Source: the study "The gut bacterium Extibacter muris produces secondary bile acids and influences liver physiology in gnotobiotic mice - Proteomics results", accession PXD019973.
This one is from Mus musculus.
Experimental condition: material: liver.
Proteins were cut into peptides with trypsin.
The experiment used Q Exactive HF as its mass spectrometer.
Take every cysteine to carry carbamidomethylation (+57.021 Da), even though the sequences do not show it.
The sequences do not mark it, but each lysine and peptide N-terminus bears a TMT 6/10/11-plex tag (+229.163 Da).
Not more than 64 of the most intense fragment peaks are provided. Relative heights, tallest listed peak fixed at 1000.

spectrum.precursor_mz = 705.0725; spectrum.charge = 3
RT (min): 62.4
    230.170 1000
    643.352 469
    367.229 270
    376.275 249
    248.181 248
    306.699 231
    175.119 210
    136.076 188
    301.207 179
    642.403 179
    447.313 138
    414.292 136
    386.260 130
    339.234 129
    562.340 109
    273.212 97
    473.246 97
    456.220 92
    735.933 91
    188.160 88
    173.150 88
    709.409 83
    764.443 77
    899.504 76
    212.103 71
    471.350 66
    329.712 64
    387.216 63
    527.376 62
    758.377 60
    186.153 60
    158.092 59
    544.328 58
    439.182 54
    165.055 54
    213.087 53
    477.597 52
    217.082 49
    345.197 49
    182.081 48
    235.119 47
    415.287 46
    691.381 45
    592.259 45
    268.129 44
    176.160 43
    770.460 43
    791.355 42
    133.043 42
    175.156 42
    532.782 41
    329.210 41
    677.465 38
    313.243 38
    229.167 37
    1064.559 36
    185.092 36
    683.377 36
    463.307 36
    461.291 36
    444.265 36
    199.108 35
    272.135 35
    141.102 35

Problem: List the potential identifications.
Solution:
  ALIDQEVKN[Deamidated]GIPSNR (confidence 99%)

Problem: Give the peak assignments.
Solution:
  158.092 y1-NH3
  175.119 y1
  230.170 cleaved tag
  272.135 y2-NH3
  273.212 a1
  301.207 b1
  414.292 b2
  456.220 y4-NH3
  473.246 y4
  527.376 b3
  642.403 b4
  643.352 y6
  735.933 b9(2+)
  758.377 y7
  764.443 b10(2+)
  770.460 b5
  899.504 b6